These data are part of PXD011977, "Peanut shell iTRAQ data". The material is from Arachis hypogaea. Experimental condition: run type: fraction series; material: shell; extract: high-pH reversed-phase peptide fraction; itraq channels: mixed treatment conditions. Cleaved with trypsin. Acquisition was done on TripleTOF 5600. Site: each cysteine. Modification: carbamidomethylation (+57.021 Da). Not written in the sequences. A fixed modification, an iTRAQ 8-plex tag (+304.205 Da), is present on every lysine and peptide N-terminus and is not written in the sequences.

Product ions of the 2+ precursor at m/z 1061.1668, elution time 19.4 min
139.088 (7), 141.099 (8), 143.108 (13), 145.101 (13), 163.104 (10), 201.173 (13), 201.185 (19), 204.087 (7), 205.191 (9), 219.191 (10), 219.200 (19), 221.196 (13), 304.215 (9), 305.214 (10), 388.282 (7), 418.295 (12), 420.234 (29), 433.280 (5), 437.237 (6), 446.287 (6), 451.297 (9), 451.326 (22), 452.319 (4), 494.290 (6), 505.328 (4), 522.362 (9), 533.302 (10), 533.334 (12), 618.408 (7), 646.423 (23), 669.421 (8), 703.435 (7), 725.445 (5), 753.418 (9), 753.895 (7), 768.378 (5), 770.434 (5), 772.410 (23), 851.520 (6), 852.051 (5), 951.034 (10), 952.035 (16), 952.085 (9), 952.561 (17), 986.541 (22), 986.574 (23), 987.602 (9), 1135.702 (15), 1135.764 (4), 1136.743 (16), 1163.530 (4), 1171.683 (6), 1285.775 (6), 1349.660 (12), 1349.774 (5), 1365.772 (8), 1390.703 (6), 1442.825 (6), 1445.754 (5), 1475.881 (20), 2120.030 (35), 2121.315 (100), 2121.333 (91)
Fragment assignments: {"451.326": "y1", "522.362": "y2", "669.421": "y3", "986.574": "y6", "1475.881": "y8", "851.520": "y10^2+", "420.234": "b1", "533.334": "b2", "646.423": "b3", "703.435": "b4", "505.328": "a2", "618.408": "a3", "2121.315": "p", "305.214": "cleaved tag"}
Top hit: DLIGKPYGFAK
Estimated confidence: very high, 99%
Modifications: only the fixed ones
Elemental formula: C79[13C]21H161N22[15N]3O24
Matched intensity: 33%
Cleavages seen: 8 of 10
Order not shown by the fragments: P6-G8